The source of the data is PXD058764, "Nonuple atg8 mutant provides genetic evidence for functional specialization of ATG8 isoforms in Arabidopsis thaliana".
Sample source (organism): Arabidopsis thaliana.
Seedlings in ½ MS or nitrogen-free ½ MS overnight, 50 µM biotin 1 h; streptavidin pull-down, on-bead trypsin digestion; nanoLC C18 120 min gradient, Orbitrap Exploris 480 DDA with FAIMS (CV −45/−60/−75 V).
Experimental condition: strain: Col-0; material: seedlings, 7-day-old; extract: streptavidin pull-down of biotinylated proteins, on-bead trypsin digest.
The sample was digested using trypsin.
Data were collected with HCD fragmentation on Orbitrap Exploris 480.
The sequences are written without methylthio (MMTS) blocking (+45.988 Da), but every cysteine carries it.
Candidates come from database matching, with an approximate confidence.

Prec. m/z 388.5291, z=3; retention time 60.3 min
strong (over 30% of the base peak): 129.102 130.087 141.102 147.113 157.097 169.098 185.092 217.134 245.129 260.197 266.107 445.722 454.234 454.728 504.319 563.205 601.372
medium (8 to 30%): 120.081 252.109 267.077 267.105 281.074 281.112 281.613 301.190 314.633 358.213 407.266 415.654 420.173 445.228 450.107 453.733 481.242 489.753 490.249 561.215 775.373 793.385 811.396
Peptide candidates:
* SPAPGEPPFIK with an aluminium ion in place of three protons (+23.958 Da) (unlocalised) (probable, 90%)
What each peak is:
120.081  F immonium
129.102  y1-H2O
130.087  y1-NH3
141.102  internal PA-CO
147.113  y1
157.097  a2
169.098  internal PA
185.092  b2
217.134  internal PF-CO
245.129  internal PF
260.197  y2
301.190  y5(2+)
358.213  internal PFI
407.266  y3
445.722  y8-H2O(2+)
454.728  y8(2+)
481.242  y9-H2O(2+)
490.249  y9(2+)
504.319  y4
563.205  b6
601.372  y5
793.385  y7-H2O
811.396  y7